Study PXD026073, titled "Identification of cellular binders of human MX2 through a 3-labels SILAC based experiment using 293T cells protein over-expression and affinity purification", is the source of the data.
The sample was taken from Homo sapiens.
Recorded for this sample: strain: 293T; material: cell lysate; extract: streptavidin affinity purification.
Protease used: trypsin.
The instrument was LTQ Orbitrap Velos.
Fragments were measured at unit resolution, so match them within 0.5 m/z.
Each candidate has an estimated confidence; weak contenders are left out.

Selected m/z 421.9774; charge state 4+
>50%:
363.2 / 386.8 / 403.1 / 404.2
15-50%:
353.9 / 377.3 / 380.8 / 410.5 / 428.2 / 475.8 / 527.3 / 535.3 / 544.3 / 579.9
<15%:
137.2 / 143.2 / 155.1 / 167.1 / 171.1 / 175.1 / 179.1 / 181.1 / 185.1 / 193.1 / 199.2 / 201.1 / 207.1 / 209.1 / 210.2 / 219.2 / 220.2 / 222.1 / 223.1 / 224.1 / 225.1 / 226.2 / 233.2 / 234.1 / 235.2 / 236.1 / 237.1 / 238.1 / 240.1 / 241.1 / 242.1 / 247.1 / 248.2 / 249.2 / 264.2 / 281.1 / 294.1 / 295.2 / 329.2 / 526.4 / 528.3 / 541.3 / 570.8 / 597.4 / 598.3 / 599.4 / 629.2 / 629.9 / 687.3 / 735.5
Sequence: R(+10.01)R(+10.01)VEHHDHAVVSGR(+10.01)
Confidence: 99%
Chemical formula: C50[13C]18H111N17[15N]12O20 | Precursor error: -0.2 ppm | Cleavages seen: 6 of 13 | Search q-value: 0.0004 | Protein match: Apoptosis-inducing factor 1, mitochondrial (AIFM1, O95831) | Taxon: Homo sapiens | Order taken from the database: R1-D7, G13-R14
Peaks accounted for: 242.1 y2, 264.2 y5++, 329.2 y3, 363.2 b8+++, 404.2 a3, 428.2 y4, 475.8 b7++, 527.3 y5, 528.3 y5 M+1, 535.3 b8-H2O++, 544.3 b8++, 570.8 b9-H2O++, 579.9 b9++, 598.3 y6, 599.4 y6 M+1